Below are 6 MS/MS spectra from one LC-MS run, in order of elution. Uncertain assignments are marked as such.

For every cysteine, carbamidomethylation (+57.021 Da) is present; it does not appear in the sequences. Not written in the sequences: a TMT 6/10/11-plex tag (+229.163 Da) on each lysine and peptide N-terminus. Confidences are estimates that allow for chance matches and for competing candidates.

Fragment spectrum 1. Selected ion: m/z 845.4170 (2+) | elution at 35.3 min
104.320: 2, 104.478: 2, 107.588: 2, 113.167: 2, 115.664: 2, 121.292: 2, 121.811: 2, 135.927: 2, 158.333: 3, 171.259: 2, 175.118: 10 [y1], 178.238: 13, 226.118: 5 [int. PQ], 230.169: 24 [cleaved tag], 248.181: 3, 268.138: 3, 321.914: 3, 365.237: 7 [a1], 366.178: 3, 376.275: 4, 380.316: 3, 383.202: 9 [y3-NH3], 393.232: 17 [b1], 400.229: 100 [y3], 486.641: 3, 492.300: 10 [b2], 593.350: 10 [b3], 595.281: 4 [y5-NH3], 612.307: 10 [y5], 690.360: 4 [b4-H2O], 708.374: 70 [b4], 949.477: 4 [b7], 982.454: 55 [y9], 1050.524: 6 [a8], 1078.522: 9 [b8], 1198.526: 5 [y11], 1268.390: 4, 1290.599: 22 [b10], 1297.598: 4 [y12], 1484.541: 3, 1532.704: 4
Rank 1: YVTDPSGEPDPQR
ID confidence: 99%
Other possibilities: nothing close
Precursor neutral mass: 1688.819 Da

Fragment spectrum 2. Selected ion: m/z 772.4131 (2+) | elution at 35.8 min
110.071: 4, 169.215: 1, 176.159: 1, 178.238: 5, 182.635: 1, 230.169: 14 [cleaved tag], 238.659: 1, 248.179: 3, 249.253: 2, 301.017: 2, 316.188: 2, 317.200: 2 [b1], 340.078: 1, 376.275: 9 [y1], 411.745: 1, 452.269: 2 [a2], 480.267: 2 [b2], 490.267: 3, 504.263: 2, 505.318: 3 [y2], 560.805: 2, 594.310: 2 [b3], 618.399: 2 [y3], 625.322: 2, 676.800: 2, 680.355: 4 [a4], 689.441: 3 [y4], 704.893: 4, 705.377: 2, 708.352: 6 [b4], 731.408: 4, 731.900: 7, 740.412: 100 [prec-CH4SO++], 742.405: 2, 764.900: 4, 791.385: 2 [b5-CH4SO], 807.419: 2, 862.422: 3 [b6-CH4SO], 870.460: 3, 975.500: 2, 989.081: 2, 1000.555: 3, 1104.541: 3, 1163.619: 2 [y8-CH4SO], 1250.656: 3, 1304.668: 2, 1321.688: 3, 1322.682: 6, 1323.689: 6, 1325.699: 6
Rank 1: SYNNM[+15.9949]ALEK
ID confidence: 90%
Other possibilities: nothing close
Precursor neutral mass: 1542.812 Da

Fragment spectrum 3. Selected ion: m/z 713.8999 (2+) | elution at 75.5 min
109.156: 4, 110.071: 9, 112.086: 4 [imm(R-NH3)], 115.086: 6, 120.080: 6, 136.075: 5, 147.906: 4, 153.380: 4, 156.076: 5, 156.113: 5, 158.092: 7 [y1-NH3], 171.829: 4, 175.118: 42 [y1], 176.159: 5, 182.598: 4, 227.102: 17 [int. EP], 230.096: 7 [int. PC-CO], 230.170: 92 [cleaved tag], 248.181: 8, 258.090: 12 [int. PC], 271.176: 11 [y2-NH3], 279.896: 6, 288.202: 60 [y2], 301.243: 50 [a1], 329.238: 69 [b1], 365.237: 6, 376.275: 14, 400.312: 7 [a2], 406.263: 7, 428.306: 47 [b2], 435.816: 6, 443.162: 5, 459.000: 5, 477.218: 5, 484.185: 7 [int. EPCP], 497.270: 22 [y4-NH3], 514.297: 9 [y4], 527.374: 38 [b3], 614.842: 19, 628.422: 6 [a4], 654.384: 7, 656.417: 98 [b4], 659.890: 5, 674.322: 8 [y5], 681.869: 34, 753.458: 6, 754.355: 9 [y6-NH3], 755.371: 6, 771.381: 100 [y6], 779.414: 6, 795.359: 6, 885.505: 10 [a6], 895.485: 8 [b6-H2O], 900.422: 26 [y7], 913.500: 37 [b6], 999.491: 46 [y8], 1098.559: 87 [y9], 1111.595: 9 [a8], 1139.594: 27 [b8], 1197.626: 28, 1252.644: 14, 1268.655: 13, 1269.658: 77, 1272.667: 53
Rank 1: VVVEPCPELR
ID confidence: 99%
Other possibilities: nothing close
Precursor neutral mass: 1425.785 Da

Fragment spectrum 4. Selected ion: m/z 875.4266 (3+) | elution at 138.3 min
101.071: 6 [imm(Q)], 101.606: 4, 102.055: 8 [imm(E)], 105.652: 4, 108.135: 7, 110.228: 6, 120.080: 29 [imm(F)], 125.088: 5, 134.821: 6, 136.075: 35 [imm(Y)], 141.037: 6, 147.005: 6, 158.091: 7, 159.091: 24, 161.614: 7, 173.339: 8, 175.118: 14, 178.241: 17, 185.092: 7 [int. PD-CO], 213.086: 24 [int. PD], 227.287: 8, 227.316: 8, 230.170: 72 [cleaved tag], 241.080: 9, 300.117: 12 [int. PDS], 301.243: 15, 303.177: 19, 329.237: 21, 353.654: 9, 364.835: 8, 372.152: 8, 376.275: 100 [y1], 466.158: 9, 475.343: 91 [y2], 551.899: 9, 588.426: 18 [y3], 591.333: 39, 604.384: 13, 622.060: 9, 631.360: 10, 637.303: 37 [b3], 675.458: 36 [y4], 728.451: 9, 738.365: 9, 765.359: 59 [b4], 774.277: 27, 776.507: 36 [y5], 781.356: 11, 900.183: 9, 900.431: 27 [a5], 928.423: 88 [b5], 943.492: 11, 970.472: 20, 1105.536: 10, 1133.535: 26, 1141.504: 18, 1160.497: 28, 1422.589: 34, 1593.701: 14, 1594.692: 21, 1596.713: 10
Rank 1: YEDQYPDSTEEDFTSLVK
ID confidence: 90%
Other possibilities: nothing close
Precursor neutral mass: 2623.258 Da
Apparently also in the isolation window: VFDYSEYWEGAR (2+, m/z 875.92): 175.118 (y1) | 303.177 (y3) | 591.333 (b3) | 781.356 (y6) | 970.472 (b6) | 1133.535 (b7) | 1160.497 (y9) | 1422.589 (y11)

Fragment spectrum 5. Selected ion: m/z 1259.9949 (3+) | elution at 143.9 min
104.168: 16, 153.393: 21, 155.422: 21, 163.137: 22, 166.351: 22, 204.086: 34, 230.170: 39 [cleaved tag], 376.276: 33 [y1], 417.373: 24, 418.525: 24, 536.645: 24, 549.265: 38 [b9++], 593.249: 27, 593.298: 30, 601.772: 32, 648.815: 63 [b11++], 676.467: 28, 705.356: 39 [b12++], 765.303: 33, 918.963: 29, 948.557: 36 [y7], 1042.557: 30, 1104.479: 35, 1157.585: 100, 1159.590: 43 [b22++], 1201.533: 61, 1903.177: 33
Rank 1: MEGGGAEVHAQLPSLEGGLSAPGVNLEGTDVSLK
ID confidence: 60%
Other possibilities: nothing close
Precursor neutral mass: 3776.963 Da

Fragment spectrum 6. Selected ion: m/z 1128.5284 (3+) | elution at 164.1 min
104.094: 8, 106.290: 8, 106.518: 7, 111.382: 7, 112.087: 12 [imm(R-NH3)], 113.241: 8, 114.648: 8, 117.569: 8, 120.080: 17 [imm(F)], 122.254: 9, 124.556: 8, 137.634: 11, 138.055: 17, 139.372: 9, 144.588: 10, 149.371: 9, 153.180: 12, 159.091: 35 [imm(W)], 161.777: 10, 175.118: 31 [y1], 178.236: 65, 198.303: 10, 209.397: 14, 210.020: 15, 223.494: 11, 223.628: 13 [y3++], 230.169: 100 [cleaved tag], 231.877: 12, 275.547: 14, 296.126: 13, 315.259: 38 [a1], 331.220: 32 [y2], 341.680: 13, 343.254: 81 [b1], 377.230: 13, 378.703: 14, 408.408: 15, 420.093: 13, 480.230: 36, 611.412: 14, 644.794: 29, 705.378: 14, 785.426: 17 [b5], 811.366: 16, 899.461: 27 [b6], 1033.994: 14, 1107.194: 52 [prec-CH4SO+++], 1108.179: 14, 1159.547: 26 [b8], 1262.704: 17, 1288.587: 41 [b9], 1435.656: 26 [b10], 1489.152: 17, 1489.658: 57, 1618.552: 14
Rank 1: LPESENMEEFWANLIGGVDM[+15.9949]VTDDDRR
ID confidence: 90%
Other possibilities: nothing close
Precursor neutral mass: 3382.563 Da

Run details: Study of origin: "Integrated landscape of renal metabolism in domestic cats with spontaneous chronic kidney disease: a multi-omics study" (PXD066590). The sample derives from Felis catus. Sample conditions: material: kidney cortex. Digestion protease: trypsin. Acquisition instrument: Orbitrap Fusion Lumos.